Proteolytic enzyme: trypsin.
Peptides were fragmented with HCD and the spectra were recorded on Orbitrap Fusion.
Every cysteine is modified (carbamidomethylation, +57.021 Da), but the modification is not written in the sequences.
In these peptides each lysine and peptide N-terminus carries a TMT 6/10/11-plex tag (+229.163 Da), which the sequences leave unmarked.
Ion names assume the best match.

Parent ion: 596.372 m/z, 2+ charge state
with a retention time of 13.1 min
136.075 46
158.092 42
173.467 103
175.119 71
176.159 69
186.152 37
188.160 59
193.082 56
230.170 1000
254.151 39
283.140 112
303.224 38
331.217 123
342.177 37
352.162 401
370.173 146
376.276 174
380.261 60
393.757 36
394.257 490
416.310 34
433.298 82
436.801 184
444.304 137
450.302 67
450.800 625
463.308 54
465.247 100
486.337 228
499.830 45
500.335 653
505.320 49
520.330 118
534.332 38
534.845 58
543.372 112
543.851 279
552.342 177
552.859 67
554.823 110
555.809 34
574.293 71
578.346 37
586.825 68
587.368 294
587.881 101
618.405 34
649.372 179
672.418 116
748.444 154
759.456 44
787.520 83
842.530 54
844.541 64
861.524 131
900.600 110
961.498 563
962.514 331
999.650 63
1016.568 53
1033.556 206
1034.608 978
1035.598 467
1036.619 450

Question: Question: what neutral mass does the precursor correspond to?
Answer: 1190.729 Da, where the mass equals 2 times (m/z − 1.00728).

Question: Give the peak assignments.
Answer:
376.276,y1
433.298,y2
520.330,y3
649.372,y4
748.444,y5
861.524,y6
331.217,b1
444.304,b2
543.372,b3
672.418,b4
759.456,b5
303.224,a1
416.310,a2
587.368,precursor-H2O++
230.170,cleaved tag

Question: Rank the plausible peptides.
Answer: TLVESGK 0.99

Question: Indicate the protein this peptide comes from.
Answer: 60S ribosomal protein L7a (CHLRE_12g529651v5, A0A2K3D4Q4), residues 74 to 80.

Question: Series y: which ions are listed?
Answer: y1, y2, y3, y4, y5 and y6.

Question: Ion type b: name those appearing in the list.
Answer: b1, b2, b3, b4 and b5.